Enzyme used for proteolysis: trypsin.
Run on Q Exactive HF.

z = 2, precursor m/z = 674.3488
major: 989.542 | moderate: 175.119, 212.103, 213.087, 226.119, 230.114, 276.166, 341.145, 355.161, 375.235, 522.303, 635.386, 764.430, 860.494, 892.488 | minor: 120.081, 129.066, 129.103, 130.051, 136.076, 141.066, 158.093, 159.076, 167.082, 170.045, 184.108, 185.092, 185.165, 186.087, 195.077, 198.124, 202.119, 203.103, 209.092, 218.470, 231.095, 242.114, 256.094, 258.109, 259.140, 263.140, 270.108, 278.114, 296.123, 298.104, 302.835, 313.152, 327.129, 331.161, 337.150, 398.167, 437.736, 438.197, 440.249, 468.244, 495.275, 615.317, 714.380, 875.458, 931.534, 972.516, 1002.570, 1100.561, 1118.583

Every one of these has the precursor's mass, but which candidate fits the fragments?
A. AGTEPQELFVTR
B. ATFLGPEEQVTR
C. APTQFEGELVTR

Option A: AGTEPQELFVTR. b and y ion matches: 12 for A, 3 for B and 3 for C.

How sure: firm
Peak labels: 989.542 y8; 212.103 b3-H2O; 764.430 y6; 635.386 y5; 522.303 y4; 230.114 b3; 226.119 internal-PQ; 892.488 y7; 341.145 b4-H2O; 355.161 internal-EPQ; 175.119 y1; 276.166 y2; 375.235 y3; 213.087 internal-TE-H2O; 120.081 F immonium; 468.244 internal-PQEL; 141.066 internal-GT-H2O; 198.124 internal-PQ-CO; 159.076 internal-GT; 875.458 y7-NH3; 258.109 internal-QE; 129.066 b2; 259.140 y2-NH3; 495.275 y8(2+); 203.103 internal-TE-CO; 337.150 internal-EPQ-H2O; 1118.583 y9; 231.095 internal-TE; 615.317 internal-PQELF; 202.119 a3; 972.516 y8-NH3; 158.093 y1-NH3; 714.380 internal-PQELFV; 438.197 b5-H2O